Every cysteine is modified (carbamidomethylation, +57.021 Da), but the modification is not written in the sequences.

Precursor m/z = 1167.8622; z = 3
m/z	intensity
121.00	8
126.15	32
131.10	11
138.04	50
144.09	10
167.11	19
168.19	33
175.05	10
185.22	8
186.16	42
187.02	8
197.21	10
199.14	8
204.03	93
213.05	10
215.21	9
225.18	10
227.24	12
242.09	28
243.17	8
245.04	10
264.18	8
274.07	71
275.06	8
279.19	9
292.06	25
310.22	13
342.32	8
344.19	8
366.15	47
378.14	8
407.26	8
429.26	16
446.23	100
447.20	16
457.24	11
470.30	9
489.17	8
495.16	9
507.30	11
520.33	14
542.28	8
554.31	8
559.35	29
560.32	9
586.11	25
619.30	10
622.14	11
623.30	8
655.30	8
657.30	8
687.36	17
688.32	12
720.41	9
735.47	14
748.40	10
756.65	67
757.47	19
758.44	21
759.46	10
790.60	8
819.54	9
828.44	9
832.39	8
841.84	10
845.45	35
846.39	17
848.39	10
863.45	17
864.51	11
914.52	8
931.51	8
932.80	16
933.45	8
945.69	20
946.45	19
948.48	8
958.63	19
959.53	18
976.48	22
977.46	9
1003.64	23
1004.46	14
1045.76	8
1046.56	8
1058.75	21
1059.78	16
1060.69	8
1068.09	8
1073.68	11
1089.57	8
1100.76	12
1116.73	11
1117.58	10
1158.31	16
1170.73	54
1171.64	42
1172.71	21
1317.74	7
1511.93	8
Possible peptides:
  LQYDVEDIIT[Phospho]PEPETS[Phospho]PPFPDLSAQLPSSR - 0.80
  LQYDVEDIIT[Phospho]PEPET[Phospho]SPPFPDLSAQLPSSR - 0.10
Localization is not certain.
Explained peaks for the leading candidate:
y4 446.23
y14^2 756.65
y11 1170.73
y11 isotope 1171.64
y8 845.45
y5 559.35
b2 242.09
y18^2 1003.64
b8 976.48
y7 758.44
y9 958.63
y6 687.36
b7 or b15-H3PO4^2 863.45
y4-NH3 429.26
y4 isotope 447.20
b4 520.33
y20^2 1116.73
y10 1073.68
b6 748.40
b5 619.30
y1 175.05
b2-NH3 225.18
y7 isotope 759.46
y8-NH3 828.44
b8 isotope 977.46
a6 720.41
y5 isotope 560.32
b9 1089.57
y6^2 344.19
y14 1511.93
a8 948.48
y19^2 1068.09
y5-NH3 542.28
y12 1317.74

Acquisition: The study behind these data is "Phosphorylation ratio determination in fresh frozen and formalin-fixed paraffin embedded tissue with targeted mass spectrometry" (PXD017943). Source organism: Homo sapiens. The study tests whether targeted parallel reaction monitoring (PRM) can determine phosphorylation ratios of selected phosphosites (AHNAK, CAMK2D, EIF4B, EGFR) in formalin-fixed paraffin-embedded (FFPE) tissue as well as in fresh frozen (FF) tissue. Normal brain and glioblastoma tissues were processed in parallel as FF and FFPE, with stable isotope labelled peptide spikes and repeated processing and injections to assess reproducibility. MS/MS acquired on Orbitrap Fusion Lumos. Fragment tolerance: 0.5 m/z.